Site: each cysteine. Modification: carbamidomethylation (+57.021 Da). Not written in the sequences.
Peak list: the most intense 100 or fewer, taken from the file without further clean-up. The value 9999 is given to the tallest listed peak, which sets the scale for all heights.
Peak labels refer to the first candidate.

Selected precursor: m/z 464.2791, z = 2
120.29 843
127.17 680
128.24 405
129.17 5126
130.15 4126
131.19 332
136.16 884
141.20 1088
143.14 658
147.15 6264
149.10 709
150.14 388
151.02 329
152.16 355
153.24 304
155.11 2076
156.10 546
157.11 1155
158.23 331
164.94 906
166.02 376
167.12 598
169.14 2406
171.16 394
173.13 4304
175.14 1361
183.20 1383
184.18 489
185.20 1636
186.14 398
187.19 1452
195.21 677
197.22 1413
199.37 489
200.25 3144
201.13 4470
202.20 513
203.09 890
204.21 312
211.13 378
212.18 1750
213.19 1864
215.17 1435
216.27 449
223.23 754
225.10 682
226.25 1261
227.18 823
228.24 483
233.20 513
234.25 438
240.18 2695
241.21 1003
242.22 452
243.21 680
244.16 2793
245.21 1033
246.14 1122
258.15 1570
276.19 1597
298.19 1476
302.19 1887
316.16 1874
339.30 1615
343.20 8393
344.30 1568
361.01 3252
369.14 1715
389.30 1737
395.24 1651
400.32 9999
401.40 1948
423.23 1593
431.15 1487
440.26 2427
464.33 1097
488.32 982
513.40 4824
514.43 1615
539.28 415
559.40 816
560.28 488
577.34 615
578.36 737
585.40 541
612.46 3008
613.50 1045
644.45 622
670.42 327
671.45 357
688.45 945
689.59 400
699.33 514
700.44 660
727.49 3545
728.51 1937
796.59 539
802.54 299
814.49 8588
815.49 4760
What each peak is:
y1-H2O 129.17
y1 147.15
a2 173.13
b2-H2O 183.20
b2 201.13
y2 246.14
b3-H2O 298.19
b3 316.16
y3 343.20
y4 400.32
y4 isotope 401.40
y5 513.40
y5 isotope 514.43
b6 585.40
y6 612.46
y6 isotope 613.50
y7 727.49
y7 isotope 728.51
y8-H2O 796.59
y8 814.49
y8 isotope 815.49
Suggested sequence: ISDVLGPVK
Certainty: firm, 99%
Theoretical neutral mass: 926.5437 Da
Precursor error: -0.0 ppm
Share of listed intensity explained: 48%
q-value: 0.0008
Observed mass: 926.544 Da

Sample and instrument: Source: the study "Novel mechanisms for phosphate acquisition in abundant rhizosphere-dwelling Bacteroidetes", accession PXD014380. Species sampled: Flavobacterium sp. 316. The sample: strain: DSM2064 (UW101); treatment: phosphate replete; dose: 1.4 mM KH2PO4; medium: Minimal A medium with glucose. Proteins were proteolysed with trypsin. Instrument = Orbitrap Fusion ETD. Fragment m/z values are accurate only to about 0.5.